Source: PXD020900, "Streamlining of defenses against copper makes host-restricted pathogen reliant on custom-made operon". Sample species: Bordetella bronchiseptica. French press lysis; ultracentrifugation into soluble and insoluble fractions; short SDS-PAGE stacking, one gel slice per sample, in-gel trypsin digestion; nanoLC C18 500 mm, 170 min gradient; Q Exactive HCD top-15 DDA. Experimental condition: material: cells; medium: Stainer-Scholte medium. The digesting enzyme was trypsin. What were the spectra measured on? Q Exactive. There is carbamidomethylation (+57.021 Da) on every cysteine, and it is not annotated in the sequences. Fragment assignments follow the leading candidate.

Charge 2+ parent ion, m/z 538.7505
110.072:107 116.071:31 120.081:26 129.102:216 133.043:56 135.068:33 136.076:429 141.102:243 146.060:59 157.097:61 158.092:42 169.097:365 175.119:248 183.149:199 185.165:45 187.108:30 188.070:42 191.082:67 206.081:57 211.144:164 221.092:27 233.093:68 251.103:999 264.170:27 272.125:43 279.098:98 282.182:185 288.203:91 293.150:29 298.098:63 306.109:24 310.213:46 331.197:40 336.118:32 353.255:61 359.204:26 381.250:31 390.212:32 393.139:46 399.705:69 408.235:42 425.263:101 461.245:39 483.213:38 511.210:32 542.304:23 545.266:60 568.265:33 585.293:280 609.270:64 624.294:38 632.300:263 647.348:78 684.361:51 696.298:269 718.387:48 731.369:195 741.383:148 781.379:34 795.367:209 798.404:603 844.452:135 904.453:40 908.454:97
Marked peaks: 175.119 = y1 +R | 288.203 = y2 +L | 425.263 = y3 +H | 585.293 = y4 +C | 293.150 = y4++ | 684.361 = y5 +V | 741.383 = y6 +G | 798.404 = y7 +G | 399.705 = y7++ | 279.098 = b2 +DY | 336.118 = b3 +G | 393.139 = b4 +G | 158.092 = y1-NH3 | 408.235 = y3-NH3 | 568.265 = y4-NH3 | 781.379 = y7-NH3 | 251.103 = a2 | 129.102 = internal GV-CO | 157.097 = internal GV | 221.092 = internal YG | 298.098 = internal CH | 110.072 = imm H | 133.043 = imm C(cam) | 136.076 = imm Y
Match: DYGGVCHLR (confidence 0.99)
PTMs: only the fixed ones | Elemental formula: C45H69N15O14S | Theoretical neutral mass: 1075.4869 Da | Precursor error: -0.4 ppm | Backbone bonds with an ion: 7 of 8 | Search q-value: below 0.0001 | Precursor neutral mass: 1075.486 Da | Order taken from the database: D1-Y2
Further peaks fit a co-eluting peptide: APLVSGEM(ox)TR/2 at m/z 538.77, with 169.097 = b2 | 282.182 = b3 | 381.250 = b4 | 609.270 = y5 | 696.298 = y6 | 795.367 = y7 | 908.454 = y8